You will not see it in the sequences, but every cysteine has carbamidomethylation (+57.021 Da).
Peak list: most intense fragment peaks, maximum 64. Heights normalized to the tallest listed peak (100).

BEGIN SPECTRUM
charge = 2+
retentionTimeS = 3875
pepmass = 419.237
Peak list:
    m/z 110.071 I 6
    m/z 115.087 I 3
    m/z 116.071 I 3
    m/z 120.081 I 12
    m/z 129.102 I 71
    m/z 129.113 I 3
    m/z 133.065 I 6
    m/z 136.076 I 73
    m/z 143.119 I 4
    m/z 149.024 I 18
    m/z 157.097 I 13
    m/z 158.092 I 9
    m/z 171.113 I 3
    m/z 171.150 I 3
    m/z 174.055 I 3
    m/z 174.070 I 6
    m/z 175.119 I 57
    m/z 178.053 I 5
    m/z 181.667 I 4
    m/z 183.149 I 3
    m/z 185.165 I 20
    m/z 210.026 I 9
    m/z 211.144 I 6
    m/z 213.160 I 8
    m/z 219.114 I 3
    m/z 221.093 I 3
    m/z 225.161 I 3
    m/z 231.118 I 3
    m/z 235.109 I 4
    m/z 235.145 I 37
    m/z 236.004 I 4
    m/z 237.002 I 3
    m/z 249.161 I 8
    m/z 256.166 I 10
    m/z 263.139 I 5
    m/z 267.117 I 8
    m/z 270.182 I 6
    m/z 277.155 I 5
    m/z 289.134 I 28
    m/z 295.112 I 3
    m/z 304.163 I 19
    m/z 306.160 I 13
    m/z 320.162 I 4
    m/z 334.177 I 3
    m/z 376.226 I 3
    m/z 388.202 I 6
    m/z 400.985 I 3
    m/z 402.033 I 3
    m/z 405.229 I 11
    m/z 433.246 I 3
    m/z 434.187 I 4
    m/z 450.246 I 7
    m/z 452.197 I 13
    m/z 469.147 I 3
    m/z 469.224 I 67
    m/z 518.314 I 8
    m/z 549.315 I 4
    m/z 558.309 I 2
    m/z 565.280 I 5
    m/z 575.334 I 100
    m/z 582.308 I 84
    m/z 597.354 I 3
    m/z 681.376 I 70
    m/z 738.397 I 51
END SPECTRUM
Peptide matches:
1. VYGLVMR (99%)
Modifications: none; Monoisotopic mass: 836.4578 Da; Backbone bonds with an ion: 6 of 6; From protein: ECF RNA polymerase sigma factor SigK (sigK, P9WGH7); Taxon: Mycobacterium tuberculosis; Measured neutral mass: 836.459 Da; Residues whose order the peaks leave open: none
Peaks accounted for: immonium R (129.113), immonium Y (136.076), int. GL-CO (143.119), y(1)-NH3 (158.092), int. GL (171.113), y(1) (175.119), int. LV-CO (185.165), int. LV (213.160), int. YG (221.093), int. VM (231.118), a(2) (235.145), b(2) (263.139), int. GLV (270.182), y(2)-NH3 (289.134), y(2) (306.160), b(3) (320.162), int. YGL (334.177), y(3)-NH3 (388.202), y(3) (405.229), b(4) (433.246), y(4) (518.314), y(5)-NH3 (558.309), y(5) (575.334), y(6) (738.397)

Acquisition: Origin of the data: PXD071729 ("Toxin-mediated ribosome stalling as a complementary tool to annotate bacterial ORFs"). Derived from Mycobacterium tuberculosis H37Rv. The sample was digested using trypsin. Data were collected on Orbitrap Eclipse.